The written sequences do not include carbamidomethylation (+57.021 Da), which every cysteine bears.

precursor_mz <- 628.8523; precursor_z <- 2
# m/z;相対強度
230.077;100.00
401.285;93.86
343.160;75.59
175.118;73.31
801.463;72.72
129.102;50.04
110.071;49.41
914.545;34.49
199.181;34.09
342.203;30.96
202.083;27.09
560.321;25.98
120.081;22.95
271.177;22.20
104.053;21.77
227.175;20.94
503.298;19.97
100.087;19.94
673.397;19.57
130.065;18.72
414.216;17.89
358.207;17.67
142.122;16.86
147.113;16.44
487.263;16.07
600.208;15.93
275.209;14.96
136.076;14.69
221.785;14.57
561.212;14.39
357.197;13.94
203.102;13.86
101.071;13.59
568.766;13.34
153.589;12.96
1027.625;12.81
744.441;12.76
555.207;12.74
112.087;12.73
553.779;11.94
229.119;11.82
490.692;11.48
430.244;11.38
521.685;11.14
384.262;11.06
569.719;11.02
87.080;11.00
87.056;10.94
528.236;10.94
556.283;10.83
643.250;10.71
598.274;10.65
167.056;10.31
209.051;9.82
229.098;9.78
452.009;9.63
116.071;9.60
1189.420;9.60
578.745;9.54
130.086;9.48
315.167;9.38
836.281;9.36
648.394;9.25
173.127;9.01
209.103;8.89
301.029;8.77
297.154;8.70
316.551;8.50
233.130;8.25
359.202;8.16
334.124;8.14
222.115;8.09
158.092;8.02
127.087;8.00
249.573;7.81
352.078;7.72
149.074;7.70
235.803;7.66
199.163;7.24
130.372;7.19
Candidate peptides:
#1 NDLLGALGPMKK, 0.99
PTMs: none
Share of listed intensity explained: 39%
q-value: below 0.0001
Source protein: Hemoglobin-like protein HbN (Modular protein) (Modular protein) (NITMOv2_4131, A0A0K2GHS1)
Residues: 135-146
Matched peaks:
y1+ 147.113
y2+ 275.209
y4+ 503.298
y5+ 560.321
y6+ 673.397
y7+ 744.441
y8+ 801.463
y9+ 914.545
y10+ 1027.625
b2+ 230.077
b3+ 343.160
y1-H2O+ 129.102
y1-NH3+ 130.086
a1+ 87.056
a2+ 202.083
a3+ 315.167
DLL internal 342.203
GPMK internal 414.216
immonium M 104.053

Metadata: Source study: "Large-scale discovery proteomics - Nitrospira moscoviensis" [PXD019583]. The sample under study is from Nitrospira moscoviensis. The digesting enzyme was trypsin. Instrument of acquisition: Q Exactive.